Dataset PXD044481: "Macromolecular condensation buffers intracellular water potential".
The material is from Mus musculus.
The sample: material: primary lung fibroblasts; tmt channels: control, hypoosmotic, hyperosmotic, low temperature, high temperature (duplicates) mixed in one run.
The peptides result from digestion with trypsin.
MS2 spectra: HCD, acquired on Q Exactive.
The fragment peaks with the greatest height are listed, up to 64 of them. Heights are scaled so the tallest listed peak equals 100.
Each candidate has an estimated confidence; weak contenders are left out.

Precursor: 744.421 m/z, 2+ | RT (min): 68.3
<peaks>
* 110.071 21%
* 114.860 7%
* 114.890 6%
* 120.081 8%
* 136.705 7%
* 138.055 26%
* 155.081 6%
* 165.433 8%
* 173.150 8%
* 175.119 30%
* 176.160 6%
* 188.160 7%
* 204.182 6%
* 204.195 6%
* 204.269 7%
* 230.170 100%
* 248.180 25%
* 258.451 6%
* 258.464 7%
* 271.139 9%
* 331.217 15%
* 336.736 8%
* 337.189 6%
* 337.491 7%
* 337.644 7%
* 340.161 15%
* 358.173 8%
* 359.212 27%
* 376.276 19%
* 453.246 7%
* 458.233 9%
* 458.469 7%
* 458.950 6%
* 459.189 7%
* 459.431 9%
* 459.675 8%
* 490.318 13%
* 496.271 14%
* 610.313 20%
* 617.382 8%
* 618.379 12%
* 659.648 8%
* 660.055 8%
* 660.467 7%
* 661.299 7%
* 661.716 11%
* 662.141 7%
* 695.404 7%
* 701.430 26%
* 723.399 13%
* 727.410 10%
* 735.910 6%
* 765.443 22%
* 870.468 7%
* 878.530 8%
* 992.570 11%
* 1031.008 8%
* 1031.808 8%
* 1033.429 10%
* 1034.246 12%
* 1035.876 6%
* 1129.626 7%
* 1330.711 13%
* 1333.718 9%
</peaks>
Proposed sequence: [TMT6plex]-EHNIFQNK[TMT6plex] (99%)
Mods: a TMT 6/10/11-plex tag on the N-terminus and a TMT 6/10/11-plex tag on K8
Elemental formula: C61[13C]8H108N16[15N]2O18
Theoretical neutral mass: 1486.8298 Da
Cleavages seen: 7 of 7
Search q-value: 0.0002
Protein: Kinectin (Ktn1, Q61595)
Protein positions: 389-396
Taxon: Mus musculus
Neutral mass: 1486.827 Da
Order not fixed by the main ion series: none
Labelled peaks: 376.276 (y1); 490.318 (y2); 618.379 (y3); 765.443 (y4); 878.530 (y5); 992.570 (y6); 1129.626 (y7); 359.212 (b1); 496.271 (b2); 610.313 (b3); 723.399 (b4); 870.468 (b5); 331.217 (a1); 695.404 (a4); 735.910 (prec-NH3++); 110.071 (immonium H); 120.081 (immonium F); 230.170 (cleaved tag)